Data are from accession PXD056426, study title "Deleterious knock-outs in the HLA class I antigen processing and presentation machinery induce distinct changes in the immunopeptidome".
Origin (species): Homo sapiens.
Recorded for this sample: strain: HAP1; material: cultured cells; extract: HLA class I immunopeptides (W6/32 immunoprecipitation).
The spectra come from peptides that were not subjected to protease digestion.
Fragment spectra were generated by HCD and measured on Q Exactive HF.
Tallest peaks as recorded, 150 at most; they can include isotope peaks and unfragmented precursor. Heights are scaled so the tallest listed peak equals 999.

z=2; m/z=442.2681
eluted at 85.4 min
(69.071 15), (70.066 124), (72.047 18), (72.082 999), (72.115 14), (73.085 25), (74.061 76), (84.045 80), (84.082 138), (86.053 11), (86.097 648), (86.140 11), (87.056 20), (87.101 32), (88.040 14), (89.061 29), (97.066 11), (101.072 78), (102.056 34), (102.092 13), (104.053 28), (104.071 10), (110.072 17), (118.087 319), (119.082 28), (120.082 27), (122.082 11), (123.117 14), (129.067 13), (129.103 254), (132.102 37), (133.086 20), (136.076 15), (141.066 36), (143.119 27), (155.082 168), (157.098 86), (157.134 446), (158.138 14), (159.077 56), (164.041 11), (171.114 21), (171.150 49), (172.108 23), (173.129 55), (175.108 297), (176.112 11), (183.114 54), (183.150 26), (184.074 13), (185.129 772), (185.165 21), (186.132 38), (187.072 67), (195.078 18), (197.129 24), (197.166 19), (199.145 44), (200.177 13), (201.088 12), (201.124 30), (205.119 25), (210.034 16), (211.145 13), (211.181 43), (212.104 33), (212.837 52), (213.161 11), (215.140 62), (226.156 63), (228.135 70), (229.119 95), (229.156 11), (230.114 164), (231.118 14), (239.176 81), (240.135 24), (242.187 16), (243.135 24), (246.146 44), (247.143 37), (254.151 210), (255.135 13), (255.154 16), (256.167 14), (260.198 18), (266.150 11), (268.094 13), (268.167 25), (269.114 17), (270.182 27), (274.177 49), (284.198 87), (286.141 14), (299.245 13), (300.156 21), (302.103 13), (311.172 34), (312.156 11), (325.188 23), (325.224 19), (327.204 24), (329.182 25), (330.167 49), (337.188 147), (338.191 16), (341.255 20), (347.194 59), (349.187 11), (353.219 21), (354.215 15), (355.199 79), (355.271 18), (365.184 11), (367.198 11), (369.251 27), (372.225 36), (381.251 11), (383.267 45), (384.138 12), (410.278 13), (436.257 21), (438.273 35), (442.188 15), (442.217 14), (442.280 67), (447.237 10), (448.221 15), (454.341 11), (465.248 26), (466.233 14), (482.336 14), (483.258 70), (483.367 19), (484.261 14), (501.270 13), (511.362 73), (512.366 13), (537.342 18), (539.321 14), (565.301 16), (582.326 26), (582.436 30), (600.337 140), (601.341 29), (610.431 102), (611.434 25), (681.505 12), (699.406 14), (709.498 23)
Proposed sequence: ALVPGVTQV [very high, 99%]
Calculated mass: 882.5175 Da
Mass error: +4.7 ppm
Cleavages seen: 7 of 8
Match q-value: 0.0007
Source protein: Ribosome assembly protein METTL17, mitochondrial (METTL17, Q9H7H0)
Position in protein: 29-37
Protein's organism: Homo sapiens
Neutral mass: 882.522 Da
Matched peaks: 70.066 P immonium; 72.082 V immonium; 73.085 V immonium M+1; 74.061 T immonium; 84.045 Q-NH3 immonium; 86.097 L/I immonium; 87.101 L/I immonium M+1; 101.072 Q immonium; 118.087 y_1; 129.103 GV-CO internal; 155.082 PG internal; 157.098 GV internal; 157.134 a_2; 158.138 a_2 M+1; 173.129 VT-CO internal; 183.114 VT-H2O internal; 185.129 b_2; 185.165 LV-CO internal; 186.132 b_2 M+1; 197.129 VP internal; 201.124 VT internal; 212.104 TQ-H2O internal; 213.161 LV internal; 228.135 y_2-H2O; 229.119 y_2-NH3; 230.114 TQ internal; 231.118 TQ internal M+1; 246.146 y_2; 254.151 VPG internal; 255.154 VPG internal M+1; 284.198 b_3; 329.182 y_3-H2O; 330.167 y_3-NH3; 347.194 y_3; 353.219 VPGV internal; 355.199 PGVT internal; 381.251 b_4; 410.278 a_5; 438.273 b_5; 483.258 PGVTQ internal; 484.261 PGVTQ internal M+1; 537.342 b_6; 582.326 y_6-H2O; 600.337 y_6; 601.341 y_6 M+1; 699.406 y_7
Further peaks fit a co-eluting peptide: KVLGIVVGV (2+, m/z 442.30): 175.108 y_2; 274.177 y_3; 341.255 b_3; 511.362 b_5; 610.431 b_6; 709.498 b_7